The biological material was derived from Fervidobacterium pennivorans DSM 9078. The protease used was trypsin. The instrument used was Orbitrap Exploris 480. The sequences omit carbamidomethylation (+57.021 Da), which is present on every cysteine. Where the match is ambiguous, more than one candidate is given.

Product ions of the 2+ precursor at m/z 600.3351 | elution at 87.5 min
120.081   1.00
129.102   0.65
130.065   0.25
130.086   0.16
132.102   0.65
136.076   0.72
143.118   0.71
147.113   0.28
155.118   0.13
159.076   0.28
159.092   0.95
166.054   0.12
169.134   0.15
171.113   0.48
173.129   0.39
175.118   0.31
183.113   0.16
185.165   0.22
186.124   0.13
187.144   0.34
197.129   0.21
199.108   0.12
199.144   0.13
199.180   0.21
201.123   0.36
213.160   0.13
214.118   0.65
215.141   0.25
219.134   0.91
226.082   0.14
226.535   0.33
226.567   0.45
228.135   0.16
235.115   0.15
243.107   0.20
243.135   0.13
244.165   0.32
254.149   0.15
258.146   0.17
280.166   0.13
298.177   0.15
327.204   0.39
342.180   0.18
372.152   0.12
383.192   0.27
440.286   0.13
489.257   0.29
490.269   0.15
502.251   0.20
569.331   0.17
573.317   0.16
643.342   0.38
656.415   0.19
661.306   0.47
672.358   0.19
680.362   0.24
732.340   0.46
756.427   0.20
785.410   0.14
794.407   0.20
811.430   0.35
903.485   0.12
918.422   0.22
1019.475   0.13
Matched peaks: 132.102 -> y1 +L; 219.134 -> y2 +S; 214.118 -> b2 +VN; 327.204 -> b3 +L; 440.286 -> b4 +L; 569.331 -> b5 +E; 811.430 -> b7 +NQ; 201.123 -> y2-H2O; 794.407 -> b7-NH3; 186.124 -> a2; 258.146 -> VAS internal; 342.180 -> NQV internal; 372.152 -> ENQ internal
Top hit: VNLLENQVASL
Conf.: high, 99%
Mods: none
Theoretical neutral mass: 1198.6558 Da
Intensity explained: 23%
Cleavages seen: 7 of 10
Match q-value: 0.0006
Protein's organism: Fervidobacterium pennivorans